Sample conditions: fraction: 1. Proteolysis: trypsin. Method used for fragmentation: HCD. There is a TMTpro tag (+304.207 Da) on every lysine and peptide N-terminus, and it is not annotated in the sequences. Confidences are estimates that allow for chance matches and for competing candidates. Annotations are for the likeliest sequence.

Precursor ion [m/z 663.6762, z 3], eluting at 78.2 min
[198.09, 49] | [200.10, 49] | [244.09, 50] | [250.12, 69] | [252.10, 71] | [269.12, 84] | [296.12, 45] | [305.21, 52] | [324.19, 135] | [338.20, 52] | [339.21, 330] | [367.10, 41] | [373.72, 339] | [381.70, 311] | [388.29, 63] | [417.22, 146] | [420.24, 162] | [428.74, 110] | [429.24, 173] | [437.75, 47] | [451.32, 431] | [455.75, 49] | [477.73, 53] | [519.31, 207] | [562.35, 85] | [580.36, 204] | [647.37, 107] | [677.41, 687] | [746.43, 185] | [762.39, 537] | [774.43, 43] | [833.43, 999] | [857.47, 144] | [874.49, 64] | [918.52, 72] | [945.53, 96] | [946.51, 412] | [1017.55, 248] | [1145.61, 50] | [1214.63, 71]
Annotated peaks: 200.10 = internal AQ; 244.09 = internal QD; 305.21 = cleaved tag; 339.21 = y3 2+; 367.10 = internal AQS(+79.97); 373.72 = y4-H3PO4 2+; 420.24 = b1; 437.75 = y5-H3PO4 2+; 451.32 = y1; 477.73 = y5-H2O 2+; 519.31 = b2; 562.35 = y2-H2O; 580.36 = y2; 647.37 = b3; 677.41 = y3; 746.43 = y4-H3PO4; 762.39 = b4; 833.43 = b5; 874.49 = y5-H3PO4; 918.52 = a6; 945.53 = y6-H3PO4; 946.51 = b6; 1017.55 = b7; 1145.61 = b8; 1214.63 = b9-H3PO4
Rank 1: DVQDAIAQS(+79.97)PEK (99%)
Mods: phosphorylation on S9; Molecular formula: C70[13C]14H140N17[15N]4O31P; Calculated mass: 1988.0113 Da; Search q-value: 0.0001; Measured neutral mass: 1988.007 Da; Order taken from the database: none